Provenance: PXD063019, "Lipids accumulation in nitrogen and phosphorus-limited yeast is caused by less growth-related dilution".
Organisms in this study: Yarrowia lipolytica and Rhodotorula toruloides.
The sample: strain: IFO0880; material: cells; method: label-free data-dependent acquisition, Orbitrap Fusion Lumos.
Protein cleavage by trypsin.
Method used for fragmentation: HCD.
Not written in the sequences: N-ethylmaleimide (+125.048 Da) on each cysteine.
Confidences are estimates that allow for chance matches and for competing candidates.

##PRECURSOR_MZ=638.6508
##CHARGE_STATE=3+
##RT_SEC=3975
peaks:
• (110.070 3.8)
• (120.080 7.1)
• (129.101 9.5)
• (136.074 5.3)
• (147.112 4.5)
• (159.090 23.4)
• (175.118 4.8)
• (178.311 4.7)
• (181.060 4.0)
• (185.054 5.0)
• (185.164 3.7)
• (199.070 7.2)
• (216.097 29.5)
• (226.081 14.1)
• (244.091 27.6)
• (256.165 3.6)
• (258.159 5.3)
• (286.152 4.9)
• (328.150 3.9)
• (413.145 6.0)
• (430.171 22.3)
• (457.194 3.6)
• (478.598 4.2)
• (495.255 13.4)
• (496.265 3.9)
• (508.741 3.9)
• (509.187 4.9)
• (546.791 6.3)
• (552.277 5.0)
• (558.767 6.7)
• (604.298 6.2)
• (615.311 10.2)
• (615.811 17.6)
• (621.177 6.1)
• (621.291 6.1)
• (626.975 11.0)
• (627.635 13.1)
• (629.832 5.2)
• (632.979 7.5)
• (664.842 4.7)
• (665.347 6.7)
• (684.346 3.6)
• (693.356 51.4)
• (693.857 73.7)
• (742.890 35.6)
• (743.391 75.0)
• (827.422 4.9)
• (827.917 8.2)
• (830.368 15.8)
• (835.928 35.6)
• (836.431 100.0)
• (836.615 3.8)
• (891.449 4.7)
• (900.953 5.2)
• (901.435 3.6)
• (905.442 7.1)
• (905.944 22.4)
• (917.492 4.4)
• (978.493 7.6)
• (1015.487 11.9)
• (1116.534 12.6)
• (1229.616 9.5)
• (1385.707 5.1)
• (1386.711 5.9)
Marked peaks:
| m/z | ion |
|---|---|
| 120.08 | immonium F |
| 129.10 | y1-H2O+ |
| 136.07 | immonium Y |
| 147.11 | y1+ |
| 159.09 | immonium W |
| 216.10 | a2+ |
| 226.08 | b2-H2O+ |
| 244.09 | b2+ |
| 256.17 | int(VGV) |
| 258.16 | int(WV-CO) |
| 286.15 | int(WV) |
| 413.15 | b3-NH3+ |
| 430.17 | b3+ |
| 495.26 | y5+ |
| 558.77 | y11++ |
| 615.31 | y12++ |
| 632.98 | prec-NH3+++ |
| 664.84 | y13++ |
| 665.35 | y13++ isotope |
| 684.35 | y14-H2O++ |
| 693.36 | y14++ |
| 693.86 | y14++ isotope |
| 742.89 | y15++ |
| 827.42 | y16-NH3++ |
| 827.92 | y16-NH3++ isotope |
| 830.37 | y8+ |
| 835.93 | y16++ |
| 891.45 | y17-H2O++ |
| 1015.49 | y10+ |
| 1116.53 | y11+ |
| 1229.62 | y12+ |
| 1385.71 | y14+ |
| 1386.71 | y14+ isotope |
Suggested sequence: NEWVGVLTGKGYDFGGSK - confident, 99%
PTMs: none
Molecular formula: C87H128N22O27
Calculated mass: 1912.9319 Da
Mass error: -0.7 ppm
Explained intensity: 57%
Bond coverage: 10 of 17
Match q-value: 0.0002
Residues the ladder does not order: N1-E2, G9-K10, G11-D13, F14-S17